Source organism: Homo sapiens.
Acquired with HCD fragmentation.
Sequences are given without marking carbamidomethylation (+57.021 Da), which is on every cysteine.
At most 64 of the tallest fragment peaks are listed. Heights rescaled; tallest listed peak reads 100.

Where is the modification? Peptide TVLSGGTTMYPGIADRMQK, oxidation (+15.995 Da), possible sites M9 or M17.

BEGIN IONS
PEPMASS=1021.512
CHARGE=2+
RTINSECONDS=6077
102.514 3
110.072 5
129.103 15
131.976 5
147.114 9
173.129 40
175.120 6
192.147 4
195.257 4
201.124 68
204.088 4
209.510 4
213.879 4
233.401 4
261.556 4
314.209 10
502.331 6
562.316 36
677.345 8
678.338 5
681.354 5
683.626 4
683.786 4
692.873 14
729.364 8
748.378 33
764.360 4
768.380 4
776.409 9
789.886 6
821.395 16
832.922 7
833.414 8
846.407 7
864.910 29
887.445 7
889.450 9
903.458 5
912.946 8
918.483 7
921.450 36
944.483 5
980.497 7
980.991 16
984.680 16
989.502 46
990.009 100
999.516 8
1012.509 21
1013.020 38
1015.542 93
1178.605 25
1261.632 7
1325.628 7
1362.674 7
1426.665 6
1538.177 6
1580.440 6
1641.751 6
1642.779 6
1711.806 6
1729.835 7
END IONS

Assigned site M9: TVLSGGTTM[Oxidation]YPGIADRMQK. A modification at M9 accounts for y4 at 562.316, y6 at 748.378 and y9 at 1015.542, whereas one at M17 does not.

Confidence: near certain, 99%
Peak identities:
* 129.103 = y1-H2O
* 147.114 = y1
* 173.129 = a2
* 201.124 = b2
* 314.209 = b3
* 562.316 = y4
* 677.345 = y5
* 748.378 = y6
* 764.360 = y13 2+
* 821.395 = y15 2+
* 846.407 = b9-H2O
* 864.910 = y16 2+
* 889.450 = y17-CH4SO 2+
* 912.946 = y17-NH3 2+
* 918.483 = y8
* 921.450 = y17 2+
* 1012.509 = precursor-H2O 2+
* 1015.542 = y9
* 1178.605 = y10
* 1325.628 = y11
* 1426.665 = y12
* 1711.806 = y16-NH3